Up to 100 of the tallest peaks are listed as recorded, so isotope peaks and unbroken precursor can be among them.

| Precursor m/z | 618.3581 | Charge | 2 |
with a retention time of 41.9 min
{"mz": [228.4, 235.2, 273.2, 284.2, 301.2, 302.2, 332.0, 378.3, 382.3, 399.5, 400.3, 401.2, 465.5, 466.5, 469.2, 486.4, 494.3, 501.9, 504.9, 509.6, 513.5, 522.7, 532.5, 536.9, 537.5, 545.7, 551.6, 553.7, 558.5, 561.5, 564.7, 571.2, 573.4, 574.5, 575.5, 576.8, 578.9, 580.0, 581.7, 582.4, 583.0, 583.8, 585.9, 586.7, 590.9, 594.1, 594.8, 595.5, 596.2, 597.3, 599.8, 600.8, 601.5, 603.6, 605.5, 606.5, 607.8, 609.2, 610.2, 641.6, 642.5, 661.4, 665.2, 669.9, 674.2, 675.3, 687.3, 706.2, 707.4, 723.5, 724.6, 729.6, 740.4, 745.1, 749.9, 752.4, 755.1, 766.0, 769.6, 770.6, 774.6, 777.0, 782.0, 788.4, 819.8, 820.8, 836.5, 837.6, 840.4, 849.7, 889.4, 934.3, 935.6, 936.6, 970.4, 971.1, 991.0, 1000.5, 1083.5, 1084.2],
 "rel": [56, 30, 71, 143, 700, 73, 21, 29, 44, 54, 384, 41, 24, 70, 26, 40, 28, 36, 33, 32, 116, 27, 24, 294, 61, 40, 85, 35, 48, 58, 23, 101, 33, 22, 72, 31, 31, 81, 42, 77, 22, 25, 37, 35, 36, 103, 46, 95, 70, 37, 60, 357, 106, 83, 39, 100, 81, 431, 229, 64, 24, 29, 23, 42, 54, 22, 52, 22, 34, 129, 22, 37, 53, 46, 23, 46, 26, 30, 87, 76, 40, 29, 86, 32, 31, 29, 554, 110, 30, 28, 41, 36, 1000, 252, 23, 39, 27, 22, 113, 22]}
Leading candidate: YHVLQESLIK(+6.02)
Probability: 0.99
PTMs: a heavy SILAC label on K10 | Elemental formula: C51[13C]6H92N14O16 | Bonds covered: 7 of 9 | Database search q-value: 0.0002 | Organism: Mus musculus | Stretches of unproven order: S7-I9
Explained peaks:
273.2 → a2
284.2 → b2-NH3
301.2 → b2
382.3 → b3-H2O
400.3 → b3
401.2 → b3 13C
466.5 → y4
513.5 → b4
536.9 → y9++
595.5 → y5
609.2 → precursor-H2O++
723.5 → y6
724.6 → y6 13C
752.4 → b6-H2O
836.5 → y7
837.6 → y7 13C
935.6 → y8
936.6 → y8 13C
1083.5 → b9

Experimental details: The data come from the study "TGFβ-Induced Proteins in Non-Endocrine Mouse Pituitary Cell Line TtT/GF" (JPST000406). The sample is from Mus musculus. Sample details: strain: TtT/GF; material: cultured cells; silac mix: vehicle (light) and TGFβ (heavy); fraction: fraction 14. Enzyme used for proteolysis: trypsin. MS instrument: LTQ Orbitrap. Fragment masses are of low resolution, good to about 0.5 m/z.